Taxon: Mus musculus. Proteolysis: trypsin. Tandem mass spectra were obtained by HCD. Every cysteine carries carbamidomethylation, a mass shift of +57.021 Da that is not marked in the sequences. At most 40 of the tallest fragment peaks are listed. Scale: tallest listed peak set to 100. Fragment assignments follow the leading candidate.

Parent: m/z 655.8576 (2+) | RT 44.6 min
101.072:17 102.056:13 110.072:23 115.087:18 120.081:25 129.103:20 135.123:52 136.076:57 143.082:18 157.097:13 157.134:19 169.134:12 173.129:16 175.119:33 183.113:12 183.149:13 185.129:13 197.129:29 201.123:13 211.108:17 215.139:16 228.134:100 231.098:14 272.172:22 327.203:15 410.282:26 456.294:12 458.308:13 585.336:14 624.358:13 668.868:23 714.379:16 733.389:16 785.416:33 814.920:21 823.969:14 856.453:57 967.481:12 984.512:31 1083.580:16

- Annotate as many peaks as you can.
  101.072 (Q immonium), 102.056 (E immonium), 115.087 (internal AA-CO), 143.082 (internal AA), 157.134 (internal AL-CO), 175.119 (y1), 185.129 (internal AL), 211.108 (b2-NH3), 228.134 (b2), 272.172 (y2), 327.203 (b3), 456.294 (y4), 585.336 (y5), 714.379 (y6), 785.416 (y7), 856.453 (y8), 967.481 (y9-NH3), 984.512 (y9), 1083.580 (y10)

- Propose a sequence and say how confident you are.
  LNVQAAEEALPR, high

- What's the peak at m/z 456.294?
  m/z 456.294 = y4; the last 4 residues (ALPR), charge 1+.

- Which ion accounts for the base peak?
  Ion: b2. m/z: 228.134. Corresponds to the first 2 residues (LN), charge 1+.

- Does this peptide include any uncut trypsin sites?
  There are none.

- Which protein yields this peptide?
  Glycerol-3-phosphate dehydrogenase, mitochondrial (Gpd2, Q64521), residues 561 to 572.